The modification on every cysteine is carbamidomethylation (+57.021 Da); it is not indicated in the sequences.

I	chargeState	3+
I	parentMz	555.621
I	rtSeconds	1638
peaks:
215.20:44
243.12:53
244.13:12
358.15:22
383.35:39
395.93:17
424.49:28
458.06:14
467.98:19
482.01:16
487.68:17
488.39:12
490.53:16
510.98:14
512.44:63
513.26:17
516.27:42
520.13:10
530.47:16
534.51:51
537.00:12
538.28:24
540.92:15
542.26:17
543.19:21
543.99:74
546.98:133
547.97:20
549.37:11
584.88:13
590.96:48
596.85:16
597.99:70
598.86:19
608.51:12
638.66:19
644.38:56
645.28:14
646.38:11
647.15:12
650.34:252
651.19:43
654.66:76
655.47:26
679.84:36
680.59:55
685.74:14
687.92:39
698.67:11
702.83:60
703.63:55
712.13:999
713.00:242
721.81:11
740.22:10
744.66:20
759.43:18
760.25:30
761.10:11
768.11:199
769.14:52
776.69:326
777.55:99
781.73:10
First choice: IEDLTYLHRM[Oxidation]VMK
Confidence: about even, 50%
Other candidates: IEDLTYLHRMVM[Oxidation]K - about even, 45%
Fragment assignments (first sequence): 546.98 y8²⁺, 597.99 y9²⁺, 712.13 y11²⁺, 776.69 y12²⁺, 243.12 b2, 358.15 b3, 215.20 a2

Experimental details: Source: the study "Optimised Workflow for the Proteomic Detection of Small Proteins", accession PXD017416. The sample was obtained from Bacillus subtilis subsp. subtilis str. 168. Recorded for this sample: strain: 168 trp+; material: cells (intracellular proteins); extract: Lys-C digest; method: LTQ Orbitrap Elite, CID. Fragmentation was carried out by CID. Fragment tolerance: 0.5 m/z.